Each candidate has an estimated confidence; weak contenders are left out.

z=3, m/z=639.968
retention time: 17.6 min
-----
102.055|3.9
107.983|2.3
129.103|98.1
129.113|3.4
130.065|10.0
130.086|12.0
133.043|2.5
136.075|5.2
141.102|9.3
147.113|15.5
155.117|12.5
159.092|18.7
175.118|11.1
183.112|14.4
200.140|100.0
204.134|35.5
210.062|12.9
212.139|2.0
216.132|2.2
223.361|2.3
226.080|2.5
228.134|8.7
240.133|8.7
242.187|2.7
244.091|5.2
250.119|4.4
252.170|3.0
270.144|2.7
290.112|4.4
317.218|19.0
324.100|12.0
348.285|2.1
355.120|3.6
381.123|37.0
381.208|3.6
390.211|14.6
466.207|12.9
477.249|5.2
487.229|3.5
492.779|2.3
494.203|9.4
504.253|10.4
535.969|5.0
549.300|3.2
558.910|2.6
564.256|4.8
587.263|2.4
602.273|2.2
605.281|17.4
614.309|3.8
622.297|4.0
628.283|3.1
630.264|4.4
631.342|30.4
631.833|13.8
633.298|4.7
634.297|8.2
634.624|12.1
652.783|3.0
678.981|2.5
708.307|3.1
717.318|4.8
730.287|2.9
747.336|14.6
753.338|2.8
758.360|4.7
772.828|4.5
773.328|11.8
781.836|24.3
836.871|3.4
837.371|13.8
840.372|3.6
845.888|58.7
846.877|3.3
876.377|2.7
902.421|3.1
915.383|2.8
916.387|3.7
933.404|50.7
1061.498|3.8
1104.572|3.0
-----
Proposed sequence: NIKEENEKGENENWGK
Certainty: confident
Modified residues: none | Molecular formula: C80H124N24O31 | Calculated mass: 1916.8864 Da | Share of listed intensity explained: 62% | Bonds covered: 14 of 15 | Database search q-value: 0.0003 | Protein match: Nad dependent epimerase/dehydratase family protein (CD630_36040, Q181K7) | Taxon: Clostridioides difficile | Residues the ladder does not order: N6-E7
What each peak is: 147.113 -> y1, 204.134 -> y2, 390.211 -> y3, 504.253 -> y4, 633.298 -> y5, 747.336 -> y6, 876.377 -> y7, 933.404 -> y8, 1061.498 -> y9, 717.318 -> y12^2, 781.836 -> y13^2, 845.888 -> y14^2, 564.256 -> y14^3, 902.421 -> y15^2, 228.134 -> b2, 614.309 -> b5, 129.103 -> y1-18, 130.086 -> y1-17, 487.229 -> y4-17, 915.383 -> y8-18, 916.387 -> y8-17, 587.263 -> y10-17^2, 708.307 -> y12-18^2, 772.828 -> y13-18^2, 773.328 -> y13-17^2, 836.871 -> y14-18^2, 837.371 -> y14-17^2, 840.372 -> b7-17, 200.140 -> a2, 634.297 -> prec-17^3, 226.080 -> int(EN-18), 242.187 -> int(IK), 244.091 -> int(EN), 102.055 -> Imm-E, 159.092 -> Imm-W

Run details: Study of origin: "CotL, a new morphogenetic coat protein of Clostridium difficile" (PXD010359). The origin of the sample is Clostridioides difficile 630. Experimental condition: strain: 630; material: spores; extract: total spore proteins, urea 8 M. Digestion protease: trypsin. These are HCD spectra acquired on Q Exactive HF.